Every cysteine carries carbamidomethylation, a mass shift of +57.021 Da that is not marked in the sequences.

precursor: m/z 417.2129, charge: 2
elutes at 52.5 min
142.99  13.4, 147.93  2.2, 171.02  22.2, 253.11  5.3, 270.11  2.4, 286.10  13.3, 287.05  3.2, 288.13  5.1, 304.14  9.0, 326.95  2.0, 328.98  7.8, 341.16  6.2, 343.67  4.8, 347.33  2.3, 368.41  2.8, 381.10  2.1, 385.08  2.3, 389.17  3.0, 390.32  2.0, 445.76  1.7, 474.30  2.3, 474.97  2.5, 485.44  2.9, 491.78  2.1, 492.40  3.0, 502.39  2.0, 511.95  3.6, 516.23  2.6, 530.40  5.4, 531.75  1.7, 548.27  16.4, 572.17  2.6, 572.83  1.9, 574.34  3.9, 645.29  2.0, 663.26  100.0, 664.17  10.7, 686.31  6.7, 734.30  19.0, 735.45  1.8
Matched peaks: [(147.93, "y1 +E"), (304.14, "y2 +R"), (548.27, "y4 +MI"), (663.26, "y5 +D"), (734.30, "y6 +A"), (171.02, "b2 +VA"), (286.10, "b3 +D"), (686.31, "b6 +MIR"), (645.29, "y5-H2O"), (142.99, "a2"), (389.17, "a4"), (664.17, "y5 isotope"), (735.45, "y6 isotope")]
Candidate: VADMIRE (confidence 99%)
PTMs: none
Monoisotopic mass: 832.4113 Da
Share of listed intensity explained: 72%
Cleavages seen: 5 of 6
Order not shown by the fragments: M4-I5

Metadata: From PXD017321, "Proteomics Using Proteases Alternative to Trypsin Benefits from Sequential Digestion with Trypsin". Sample origin: Schizosaccharomyces pombe OY26. The sample: strain: oy26; material: whole cell lysate; extract: in-gel digest with GluC. Protease: Glu-C. Measured on LTQ Orbitrap Elite (CID). Fragment m/z values are accurate only to about 0.5.